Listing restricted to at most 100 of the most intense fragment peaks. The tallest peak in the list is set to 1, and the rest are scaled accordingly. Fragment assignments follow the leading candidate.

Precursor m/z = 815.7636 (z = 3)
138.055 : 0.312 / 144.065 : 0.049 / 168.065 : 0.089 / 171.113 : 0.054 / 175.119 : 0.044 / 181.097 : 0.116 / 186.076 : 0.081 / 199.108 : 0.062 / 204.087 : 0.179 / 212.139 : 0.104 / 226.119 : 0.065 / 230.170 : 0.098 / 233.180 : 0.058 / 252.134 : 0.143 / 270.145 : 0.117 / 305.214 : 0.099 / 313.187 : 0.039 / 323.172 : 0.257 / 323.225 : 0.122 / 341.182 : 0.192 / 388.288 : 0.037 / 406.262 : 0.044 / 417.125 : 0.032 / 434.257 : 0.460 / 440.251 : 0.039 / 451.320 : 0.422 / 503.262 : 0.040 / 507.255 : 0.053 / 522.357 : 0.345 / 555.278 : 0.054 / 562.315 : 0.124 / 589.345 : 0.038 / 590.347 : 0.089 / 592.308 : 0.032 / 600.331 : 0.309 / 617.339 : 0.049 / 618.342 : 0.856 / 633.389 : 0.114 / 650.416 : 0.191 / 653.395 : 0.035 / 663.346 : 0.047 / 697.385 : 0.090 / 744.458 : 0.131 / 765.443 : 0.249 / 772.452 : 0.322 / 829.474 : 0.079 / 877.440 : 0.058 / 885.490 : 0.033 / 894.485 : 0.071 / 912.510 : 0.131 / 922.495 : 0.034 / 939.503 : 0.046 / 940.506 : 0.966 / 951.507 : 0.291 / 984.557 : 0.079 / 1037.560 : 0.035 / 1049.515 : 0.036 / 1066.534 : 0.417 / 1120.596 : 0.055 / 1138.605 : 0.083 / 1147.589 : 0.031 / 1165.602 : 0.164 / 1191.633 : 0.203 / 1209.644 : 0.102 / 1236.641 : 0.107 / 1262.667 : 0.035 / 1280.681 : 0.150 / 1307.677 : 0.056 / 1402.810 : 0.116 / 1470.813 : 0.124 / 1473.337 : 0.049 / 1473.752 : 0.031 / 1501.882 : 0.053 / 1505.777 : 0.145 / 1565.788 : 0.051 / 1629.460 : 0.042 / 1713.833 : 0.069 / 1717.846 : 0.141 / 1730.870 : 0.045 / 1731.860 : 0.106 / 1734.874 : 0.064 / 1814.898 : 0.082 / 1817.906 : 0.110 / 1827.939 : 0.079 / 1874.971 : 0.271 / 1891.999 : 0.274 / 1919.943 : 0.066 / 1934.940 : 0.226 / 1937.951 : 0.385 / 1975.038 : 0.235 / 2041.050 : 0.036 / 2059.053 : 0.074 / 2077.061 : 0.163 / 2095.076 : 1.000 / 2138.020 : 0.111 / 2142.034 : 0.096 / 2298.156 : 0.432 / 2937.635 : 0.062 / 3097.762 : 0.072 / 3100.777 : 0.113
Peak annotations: 451.320 is y1 +K[+304.2071] | 522.357 is y2 +A | 650.416 is y3 +Q | 765.443 is y4 +D | 894.485 is y5 +E | 951.507 is y6 +G | 1066.534 is y7 +D | 1165.602 is y8 +V | 1236.641 is y9 +A | 1307.677 is y10 +A | 1505.777 is y12 +PT | 1827.939 is y15 +PPQ | 434.257 is b1 +[+304.2071]-E | 618.342 is b3 +PS | 940.506 is b6 +PPQ | 1037.560 is b7 +P | 1138.605 is b8 +T | 1209.644 is b9 +A | 1280.681 is b10 +A | 633.389 is y3-NH3 | 1049.515 is y7-NH3 | 1147.589 is y8-H2O | 600.331 is b3-H2O | 697.385 is b4-H2O | 922.495 is b6-H2O | 1120.596 is b8-H2O | 1191.633 is b9-H2O | 1262.667 is b10-H2O | 406.262 is a1 | 590.347 is a3 | 912.510 is a6 | 171.113 is AV internal | 181.097 is PT-H2O internal | 199.108 is PT internal | 226.119 is PQ internal | 252.134 is PTA-H2O internal | 270.145 is PTA internal | 323.172 is PPQ internal | 341.182 is PTAA internal | 417.125 is DGED internal | 440.251 is PTAAV internal | 507.255 is PSPPQ internal | 555.278 is PTAAVD internal | 592.308 is PPQPTA internal | 305.214 is tag ion
Likeliest peptide: [+304.2071]-EPSPPQPTAAVDGEDQAK[+304.2071]
Confidence in the match: 99%
Formula: C93[13C]14H171N23[15N]4O37
Precursor mass error: +0.4 ppm
Matched intensity: 52%
Order not shown by the fragments: P2-S3, P4-Q6

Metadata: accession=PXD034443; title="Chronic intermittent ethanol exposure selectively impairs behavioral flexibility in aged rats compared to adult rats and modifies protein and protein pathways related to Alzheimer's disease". The sample was taken from Rattus norvegicus. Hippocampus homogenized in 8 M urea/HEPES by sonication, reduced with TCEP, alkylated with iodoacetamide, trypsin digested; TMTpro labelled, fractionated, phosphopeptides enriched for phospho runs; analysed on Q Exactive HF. Experimental condition: material: hippocampus; time: aged (70 weeks old at start); tmt mix: ethanol gavage and water gavage rats; fraction: 10. The enzyme used for digestion was trypsin. Instrument = Q Exactive HF.